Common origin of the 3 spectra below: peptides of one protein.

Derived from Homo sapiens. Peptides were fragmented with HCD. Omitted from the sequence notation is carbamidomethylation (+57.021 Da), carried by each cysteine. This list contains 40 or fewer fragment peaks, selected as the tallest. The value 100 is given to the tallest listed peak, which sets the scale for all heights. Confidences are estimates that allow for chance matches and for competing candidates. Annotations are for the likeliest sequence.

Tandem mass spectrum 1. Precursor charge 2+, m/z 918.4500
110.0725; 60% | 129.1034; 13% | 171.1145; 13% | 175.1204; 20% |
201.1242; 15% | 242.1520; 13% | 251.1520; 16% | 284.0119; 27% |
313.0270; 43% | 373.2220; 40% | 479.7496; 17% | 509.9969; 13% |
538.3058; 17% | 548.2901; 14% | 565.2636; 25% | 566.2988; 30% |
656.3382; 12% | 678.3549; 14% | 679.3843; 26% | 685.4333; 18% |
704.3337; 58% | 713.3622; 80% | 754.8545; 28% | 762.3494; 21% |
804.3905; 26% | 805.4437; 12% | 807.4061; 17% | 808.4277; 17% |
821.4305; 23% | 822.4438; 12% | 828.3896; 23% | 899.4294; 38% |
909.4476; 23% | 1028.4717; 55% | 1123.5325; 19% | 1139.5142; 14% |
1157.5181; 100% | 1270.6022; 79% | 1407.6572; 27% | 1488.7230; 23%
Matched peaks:
- imm(H), 110.0725
- y1, 175.1204
- a2, 201.1242
- int HL, 251.1520
- y3, 373.2220
- a5, 538.3058
- b5-H2O, 548.2901
- b5, 566.2988
- y6, 656.3382
- b6, 679.3843
- y13^2, 704.3337
- y7, 713.3622
- y14^2, 754.8545
- y15^2, 804.3905
- b7, 808.4277
- y8, 828.3896
- y9, 899.4294
- p-H2O^2, 909.4476
- y10, 1028.4717
- b10, 1123.5325
- y11-H2O, 1139.5142
- y11, 1157.5181
- y12, 1270.6022
- y13, 1407.6572
Candidates, best first:
- IDVTHLEEADGGPEPTR - very strong

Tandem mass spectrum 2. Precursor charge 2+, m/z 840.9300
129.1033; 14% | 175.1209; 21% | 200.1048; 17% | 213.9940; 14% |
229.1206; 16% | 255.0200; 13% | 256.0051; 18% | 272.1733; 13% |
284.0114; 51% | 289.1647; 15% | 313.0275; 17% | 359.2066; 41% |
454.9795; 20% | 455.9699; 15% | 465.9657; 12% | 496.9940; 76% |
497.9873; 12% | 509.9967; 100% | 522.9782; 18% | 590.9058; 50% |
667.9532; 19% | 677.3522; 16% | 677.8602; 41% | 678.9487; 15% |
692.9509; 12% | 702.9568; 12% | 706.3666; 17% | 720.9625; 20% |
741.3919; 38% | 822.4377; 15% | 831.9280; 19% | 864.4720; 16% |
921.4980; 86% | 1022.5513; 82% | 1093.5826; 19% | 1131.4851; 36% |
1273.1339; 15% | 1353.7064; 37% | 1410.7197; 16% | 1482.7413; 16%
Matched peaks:
- y1, 175.1209
- b2, 200.1048
- y2, 272.1733
- y3, 359.2066
- y13^2, 677.3522
- y15^2, 741.3919
- p-H2O^2, 831.9280
- y8, 864.4720
- y9, 921.4980
- y10, 1022.5513
- y11, 1093.5826
- y13, 1353.7064
- y14, 1410.7197
Candidates, best first:
- AQAGPYATGPASHISPR - very strong

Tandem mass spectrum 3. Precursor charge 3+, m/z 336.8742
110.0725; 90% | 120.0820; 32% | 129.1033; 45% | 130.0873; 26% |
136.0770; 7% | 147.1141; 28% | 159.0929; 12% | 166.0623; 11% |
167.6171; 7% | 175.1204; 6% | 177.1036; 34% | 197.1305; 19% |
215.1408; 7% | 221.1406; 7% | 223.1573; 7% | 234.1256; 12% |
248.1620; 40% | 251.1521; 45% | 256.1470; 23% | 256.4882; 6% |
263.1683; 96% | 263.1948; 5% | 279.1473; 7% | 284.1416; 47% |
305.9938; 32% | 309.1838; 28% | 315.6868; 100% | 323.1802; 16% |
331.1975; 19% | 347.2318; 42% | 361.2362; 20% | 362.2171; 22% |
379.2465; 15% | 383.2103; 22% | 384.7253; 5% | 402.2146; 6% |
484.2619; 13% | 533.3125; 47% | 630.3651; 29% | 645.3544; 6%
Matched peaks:
- imm(H), 110.0725
- y1-H2O, 129.1033
- y1-NH3, 130.0873
- y1, 147.1141
- imm(W), 159.0929
- int LH-CO, 223.1573
- y2, 248.1620
- int LH, 251.1521
- int PW-CO, 256.1470
- int PW, 284.1416
- y5^2, 315.6868
- b5-NH3^2, 323.1802
- p-NH3^3, 331.1975
- y3, 347.2318
- b3-H2O, 361.2362
- b3, 379.2465
- int PWV, 383.2103
- int PWVT, 484.2619
- y4, 533.3125
- y5, 630.3651
- b5-NH3, 645.3544
Candidates, best first:
- KLHPWVTK - very strong

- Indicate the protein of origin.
  Calcium/calmodulin-dependent protein kinase kinase 1 (CAMKK1, Q8N5S9).

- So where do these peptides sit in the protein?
  IDVTHLEEADGGPEPTR (23-39), AQAGPYATGPASHISPR (86-102), KLHPWVTK (404-411).

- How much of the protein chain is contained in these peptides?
  Of 505 residues, they cover 42 (8%).